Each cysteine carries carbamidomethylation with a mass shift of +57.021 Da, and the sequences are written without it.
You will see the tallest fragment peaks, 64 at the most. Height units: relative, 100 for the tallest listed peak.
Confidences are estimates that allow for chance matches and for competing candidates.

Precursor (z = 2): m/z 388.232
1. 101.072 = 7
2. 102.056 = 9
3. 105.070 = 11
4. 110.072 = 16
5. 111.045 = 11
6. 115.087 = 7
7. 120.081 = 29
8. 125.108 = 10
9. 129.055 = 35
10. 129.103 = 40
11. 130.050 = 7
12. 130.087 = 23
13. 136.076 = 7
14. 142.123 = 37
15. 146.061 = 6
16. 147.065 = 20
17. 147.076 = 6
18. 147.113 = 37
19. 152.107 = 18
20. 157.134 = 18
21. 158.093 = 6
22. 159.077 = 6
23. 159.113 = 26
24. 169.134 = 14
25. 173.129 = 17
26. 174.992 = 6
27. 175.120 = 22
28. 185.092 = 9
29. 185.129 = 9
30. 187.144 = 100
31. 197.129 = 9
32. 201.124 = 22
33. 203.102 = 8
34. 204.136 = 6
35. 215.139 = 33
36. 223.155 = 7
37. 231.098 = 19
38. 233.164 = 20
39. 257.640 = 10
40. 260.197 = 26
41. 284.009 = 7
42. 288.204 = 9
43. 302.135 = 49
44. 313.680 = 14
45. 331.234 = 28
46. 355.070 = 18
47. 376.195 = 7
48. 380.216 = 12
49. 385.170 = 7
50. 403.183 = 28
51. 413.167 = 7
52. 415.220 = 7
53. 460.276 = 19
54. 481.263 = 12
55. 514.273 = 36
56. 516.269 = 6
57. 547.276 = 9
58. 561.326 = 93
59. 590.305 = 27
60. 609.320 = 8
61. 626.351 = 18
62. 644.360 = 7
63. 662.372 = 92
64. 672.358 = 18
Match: LTTEAIK (firm, 99%)
Modifications: none; Elemental formula: C34H62N8O12; Calculated monoisotopic mass: 774.4487 Da; Neutral mass: 774.449 Da
Fragment matches: 147.113: y1; 260.197: y2; 331.234: y3; 460.276: y4; 561.326: y5; 662.372: y6; 215.139: b2; 516.269: b5; 129.103: y1-H2O; 130.087: y1-NH3; 644.360: y6-H2O; 197.129: b2-H2O; 187.144: a2; 302.135: internal-TEA; 403.183: internal-TTEA; 415.220: internal-TEAI; 102.056: imm E

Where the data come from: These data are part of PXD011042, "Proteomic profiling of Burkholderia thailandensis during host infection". The study covers Homo sapiens and Burkholderia thailandensis. Sample conditions: extract: total lysate (input); fraction: gel band 10. Proteolysis: trypsin. Instrument | Q Exactive.